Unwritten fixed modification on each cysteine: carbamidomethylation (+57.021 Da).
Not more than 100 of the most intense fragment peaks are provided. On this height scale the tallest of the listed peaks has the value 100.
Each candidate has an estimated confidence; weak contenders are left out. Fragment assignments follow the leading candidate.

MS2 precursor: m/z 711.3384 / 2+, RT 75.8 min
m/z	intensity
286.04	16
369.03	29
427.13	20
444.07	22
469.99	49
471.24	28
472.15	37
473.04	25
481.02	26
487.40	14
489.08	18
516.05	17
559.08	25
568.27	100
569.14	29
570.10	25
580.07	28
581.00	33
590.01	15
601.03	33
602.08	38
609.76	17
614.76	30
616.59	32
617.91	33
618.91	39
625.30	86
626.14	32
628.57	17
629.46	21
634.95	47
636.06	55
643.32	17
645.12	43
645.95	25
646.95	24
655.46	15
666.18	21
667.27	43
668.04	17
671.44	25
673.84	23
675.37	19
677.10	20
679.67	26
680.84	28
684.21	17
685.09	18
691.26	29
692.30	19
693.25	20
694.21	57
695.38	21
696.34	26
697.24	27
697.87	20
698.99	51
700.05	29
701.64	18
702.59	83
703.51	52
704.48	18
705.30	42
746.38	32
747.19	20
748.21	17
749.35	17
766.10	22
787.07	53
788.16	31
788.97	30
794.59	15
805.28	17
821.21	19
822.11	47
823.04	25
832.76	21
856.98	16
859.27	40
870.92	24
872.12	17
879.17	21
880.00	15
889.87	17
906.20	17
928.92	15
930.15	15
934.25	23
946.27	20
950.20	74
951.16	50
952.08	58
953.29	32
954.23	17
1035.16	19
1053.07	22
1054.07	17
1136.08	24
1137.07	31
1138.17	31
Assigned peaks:
ion	m/z
y3 +NVH	369.03
y4 +T	469.99
y5 +M	601.03
y6 +W	787.07
y7 +Y	950.20
y8 +W	1136.08
y9^2 +L	625.30
b3 +TAL	286.04
b4 +W	472.15
b5 +Y	634.95
b6 +W	821.21
b7 +M	952.08
b7-18	934.25
b8-18	1035.16
a4	444.07
y6 iso1	788.16
y7 iso1	951.16
Peptide matches:
- TALWYWMTNVH - 95%
Mods: none
Molecular formula: C68H92N16O16S
Theoretical neutral mass: 1420.6598 Da
Precursor error: +1.7 ppm
Intensity explained: 23%
Order not fixed by the main ion series: T1-A2, N9-H11

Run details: Untargeted LC-MS runs of samples labelled Opuntia (prickly pear cactus), in two groups coded E and EndoR that were acquired on different occasions. Peptides were generated by digestion with trypsin. The data were collected using CID fragmentation. MS2 resolution: low (0.5 m/z tolerance).